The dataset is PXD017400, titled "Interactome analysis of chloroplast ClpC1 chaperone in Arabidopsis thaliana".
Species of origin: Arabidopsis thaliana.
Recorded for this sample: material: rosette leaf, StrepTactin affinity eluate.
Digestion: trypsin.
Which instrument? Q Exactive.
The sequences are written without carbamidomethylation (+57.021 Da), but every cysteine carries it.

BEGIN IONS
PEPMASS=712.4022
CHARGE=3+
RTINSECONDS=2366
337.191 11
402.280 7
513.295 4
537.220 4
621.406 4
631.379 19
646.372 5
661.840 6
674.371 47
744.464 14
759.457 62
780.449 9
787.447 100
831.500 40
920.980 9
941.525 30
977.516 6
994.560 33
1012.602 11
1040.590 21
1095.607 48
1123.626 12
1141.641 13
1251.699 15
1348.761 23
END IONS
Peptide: RAELFGIPGVTYSLTQGVVK, high, 90%
Mods: none | Molecular formula: C98H159N25O28 | Theoretical neutral mass: 2134.1786 Da | Mass error: +2.9 ppm | Explained intensity: 89% | Cleavages seen: 9 of 19 | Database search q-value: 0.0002 | Measured neutral mass: 2134.185 Da | Order not shown by the fragments: R1-G6, T15-K20
Fragment ions:
b7	787.45
a7	759.46
y10	1095.61
b6	674.37
y8	831.50
y9	994.56
b9	941.53
y13	1348.76
b10	1040.59
y6	631.38
y12	1251.70
y7	744.46
b11	1141.64
b11-H2O	1123.63
a10	1012.60
a6	646.37